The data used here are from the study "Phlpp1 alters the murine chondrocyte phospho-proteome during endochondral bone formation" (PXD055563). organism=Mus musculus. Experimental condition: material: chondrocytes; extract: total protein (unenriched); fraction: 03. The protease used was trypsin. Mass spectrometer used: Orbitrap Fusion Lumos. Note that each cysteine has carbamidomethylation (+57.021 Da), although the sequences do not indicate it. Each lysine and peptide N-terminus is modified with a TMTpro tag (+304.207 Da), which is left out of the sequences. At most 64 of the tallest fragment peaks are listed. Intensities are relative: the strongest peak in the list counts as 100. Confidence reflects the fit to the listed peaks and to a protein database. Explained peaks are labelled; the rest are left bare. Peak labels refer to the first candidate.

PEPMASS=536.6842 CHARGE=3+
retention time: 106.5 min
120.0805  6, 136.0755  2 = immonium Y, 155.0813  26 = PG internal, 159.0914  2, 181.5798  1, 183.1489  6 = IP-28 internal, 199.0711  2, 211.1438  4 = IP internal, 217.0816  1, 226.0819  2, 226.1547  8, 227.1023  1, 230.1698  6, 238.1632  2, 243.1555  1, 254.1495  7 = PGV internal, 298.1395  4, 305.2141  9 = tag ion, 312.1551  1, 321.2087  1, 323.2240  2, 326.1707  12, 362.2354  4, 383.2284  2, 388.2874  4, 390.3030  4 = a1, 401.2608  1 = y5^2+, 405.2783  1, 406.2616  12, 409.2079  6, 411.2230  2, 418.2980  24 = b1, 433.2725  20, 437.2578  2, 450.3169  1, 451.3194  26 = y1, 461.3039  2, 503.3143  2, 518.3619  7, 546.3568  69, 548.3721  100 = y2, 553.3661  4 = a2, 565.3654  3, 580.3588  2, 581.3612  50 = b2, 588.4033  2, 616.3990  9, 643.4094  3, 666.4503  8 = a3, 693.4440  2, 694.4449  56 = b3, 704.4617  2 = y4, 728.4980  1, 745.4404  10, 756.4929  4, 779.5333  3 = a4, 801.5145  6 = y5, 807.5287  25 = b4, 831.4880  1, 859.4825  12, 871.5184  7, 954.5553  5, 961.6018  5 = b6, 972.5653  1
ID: LYIIPGVPK
Conf.: 99%
Not ruled out: none close
PTMs: only the fixed ones; Formula: C66[13C]14H132N12[15N]4O17; Calculated monoisotopic mass: 1607.0307 Da; Precursor mass error: +0.0 ppm; Share of listed intensity explained: 60%; Cleavages seen: 8 of 8; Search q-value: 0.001; From protein: m7GpppN-mRNA hydrolase (Dcp2, Q9CYC6); Protein positions: 174-182; Measured neutral mass: 1607.031 Da; Order taken from the database: none